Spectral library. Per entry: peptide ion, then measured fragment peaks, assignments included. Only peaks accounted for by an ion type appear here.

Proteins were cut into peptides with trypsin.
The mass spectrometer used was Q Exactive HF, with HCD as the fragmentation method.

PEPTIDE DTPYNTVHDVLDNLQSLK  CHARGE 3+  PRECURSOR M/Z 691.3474
- 1282.68[13] y11 isotope
- 1281.68[11] y11
- 1144.62[14] y10
- 1029.59[8] y9
- 930.53[14] y8
- 817.44[32] y7
- 702.42[23] y6
- 475.29[8] y4
- 375.17[22] internal PYN
- 347.23[15] y3
- 260.20[15] y2
- 217.08[34] b2
- 199.07[7] b2-H2O
- 189.09[100] a2
- 147.11[53] y1
- 136.08[73] imm(Y)
- 130.09[25] y1-NH3
- 129.10[43] y1-H2O
- 110.07[53] imm(H)
- 101.07[25] imm(Q)
Est. probability: 0.99

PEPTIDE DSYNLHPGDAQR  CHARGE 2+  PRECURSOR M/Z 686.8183
- 1007.50[3] y9
- 990.47[2] y9-NH3
- 893.46[8] y8
- 780.38[37] y7
- 730.32[10] b6
- 712.30[2] b6-H2O
- 702.32[8] a6
- 643.32[100] y6
- 626.28[3] y6-NH3
- 593.26[10] b5
- 546.26[4] y5
- 528.25[2] y5-H2O
- 480.17[13] b4
- 452.18[2] a4
- 374.21[25] y3
- 366.13[3] b3
- 365.19[2] internal NLH
- 365.15[3] internal SYN
- 348.12[9] b3-H2O
- 278.11[13] internal YN
- 251.15[2] internal LH
- 203.07[2] b2
- 200.10[31] internal AQ
- 175.12[10] y1
- 136.08[31] imm(Y)
- 110.07[30] imm(H)
Est. probability: 0.99

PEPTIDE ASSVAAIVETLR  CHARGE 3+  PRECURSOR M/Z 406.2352
- 872.52[12] y8
- 801.48[6] y7
- 730.44[10] y6
- 617.36[66] y5
- 518.29[100] y4
- 500.28[16] y4-H2O
- 487.25[6] b6
- 469.24[18] b6-H2O
- 459.26[4] a6
- 416.21[5] b5
- 398.20[18] b5-H2O
- 389.25[51] y3
- 388.22[3] a5
- 330.17[3] internal VET
- 329.18[3] internal SVAA
- 327.17[7] b4-H2O
- 288.20[11] y2
- 274.14[3] internal SSV
- 271.18[6] y2-NH3
- 258.15[12] internal SVA
- 256.17[3] internal AAI
- 256.13[11] internal SSV-H2O
- 240.13[11] internal SVA-H2O
- 229.12[6] internal VE
- 228.10[5] b3-H2O
- 213.16[4] internal IV
- 201.12[10] internal VE-CO
- 187.11[12] internal SV
- 185.16[5] internal IV-CO
- 175.12[48] y1
- 159.11[23] internal SV-CO
- 159.08[15] b2
- 158.09[11] y1-NH3
- 143.08[6] internal AA
- 131.08[17] a2
- 115.09[4] internal AA-CO
- 102.06[17] imm(E)
Est. probability: 0.99

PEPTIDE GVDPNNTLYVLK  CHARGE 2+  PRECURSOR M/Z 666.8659
- 1061.60[13] y9
- 964.54[9] y8
- 850.50[10] y7
- 736.46[8] y6
- 531.30[19] y9²⁺
- 522.33[9] y4
- 359.27[5] y3
- 326.15[5] internal PNN
- 277.15[4] internal LY
- 272.12[5] b3
- 260.20[19] y2
- 249.16[10] internal LY-CO
- 215.14[10] internal TL
- 213.16[4] internal VL
- 213.09[11] internal DP
- 212.10[14] internal PN
- 197.13[4] internal TL-H2O
- 187.14[4] internal TL-CO
- 185.17[8] internal VL-CO
- 157.10[30] b2
- 147.11[41] y1
- 136.08[43] imm(Y)
- 130.09[23] y1-NH3
- 129.10[100] a2
Est. probability: 0.99

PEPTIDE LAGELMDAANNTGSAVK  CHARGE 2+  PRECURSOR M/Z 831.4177
- 1291.63[21] y13
- 1178.55[76] y12
- 1047.51[66] y11
- 932.48[56] y10
- 861.44[50] y9
- 844.42[7] y9-NH3
- 790.40[25] y8
- 676.36[7] y7
- 562.32[9] y6
- 484.28[11] b5
- 461.27[24] y5
- 456.28[33] a5
- 389.15[10] internal MDAA
- 371.19[100] b4
- 360.16[6] internal LMD
- 343.20[36] a4
- 317.22[8] y3
- 300.16[44] internal GEL
- 258.11[44] internal AGE
- 246.18[10] y2
- 245.13[7] internal LM
- 243.13[7] internal EL
- 242.15[44] b3
- 217.14[6] internal LM-CO
- 215.14[5] internal EL-CO
- 187.07[62] internal GE
- 185.13[62] b2
- 171.11[26] internal AV
- 157.13[35] a2
- 147.11[31] y1
- 143.12[39] internal AV-CO
- 130.09[8] y1-NH3
- 129.10[19] y1-H2O
- 129.07[10] internal AG
- 101.07[7] internal AG-CO
Est. probability: 0.99